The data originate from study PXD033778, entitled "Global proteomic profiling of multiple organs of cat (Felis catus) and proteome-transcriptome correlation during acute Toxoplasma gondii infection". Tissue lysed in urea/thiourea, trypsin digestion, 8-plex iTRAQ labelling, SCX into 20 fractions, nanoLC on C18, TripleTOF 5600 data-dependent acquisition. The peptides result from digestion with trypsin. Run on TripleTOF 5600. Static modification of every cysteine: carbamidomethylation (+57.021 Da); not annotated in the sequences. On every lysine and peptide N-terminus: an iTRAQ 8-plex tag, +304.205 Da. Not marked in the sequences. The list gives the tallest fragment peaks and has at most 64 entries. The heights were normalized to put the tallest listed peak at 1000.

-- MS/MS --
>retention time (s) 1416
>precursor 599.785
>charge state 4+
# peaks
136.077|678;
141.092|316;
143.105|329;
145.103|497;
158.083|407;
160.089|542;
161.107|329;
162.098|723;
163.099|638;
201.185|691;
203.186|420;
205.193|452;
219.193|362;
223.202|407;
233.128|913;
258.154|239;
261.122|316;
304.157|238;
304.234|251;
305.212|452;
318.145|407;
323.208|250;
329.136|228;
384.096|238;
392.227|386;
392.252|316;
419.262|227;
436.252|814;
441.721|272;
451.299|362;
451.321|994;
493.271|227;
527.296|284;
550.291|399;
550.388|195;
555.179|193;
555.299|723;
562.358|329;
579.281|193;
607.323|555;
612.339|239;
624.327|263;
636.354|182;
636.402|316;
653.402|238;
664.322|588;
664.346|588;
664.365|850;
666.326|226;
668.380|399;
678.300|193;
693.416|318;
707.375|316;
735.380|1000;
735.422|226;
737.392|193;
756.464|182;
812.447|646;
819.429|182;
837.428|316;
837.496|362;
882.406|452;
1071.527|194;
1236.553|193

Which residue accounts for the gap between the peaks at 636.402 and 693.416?
That is a gap of 57.014, so it matches glycine (G) (residue mass 57.021).

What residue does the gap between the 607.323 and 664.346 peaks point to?
For a gap of 57.023, the match is glycine (G), with residue mass 57.021.

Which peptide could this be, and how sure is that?
MGGGGAM[Oxidation]NMGDPYGSGGQK - 0.85; MGGGGAMNM[Oxidation]GDPYGSGGQK - 0.15
Localization is not certain.

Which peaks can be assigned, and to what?
ion	m/z
b6	735.380
y1	451.321
b1	436.252
imm. Y	136.077
b5	664.346
b4	607.323
intact tag	305.212
b7	882.406
int(PYG)	318.145
b3	550.291
y2-NH3	562.358
y4	693.416
y3	636.402
b2	493.271

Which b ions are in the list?
b1, b2, b3, b4, b5, b6 and b7.

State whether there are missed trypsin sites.
Missed cleavages: none.

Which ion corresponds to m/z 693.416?
The m/z 693.416 peak is y4, meaning the last 4 residues (GGQK), charge 1+.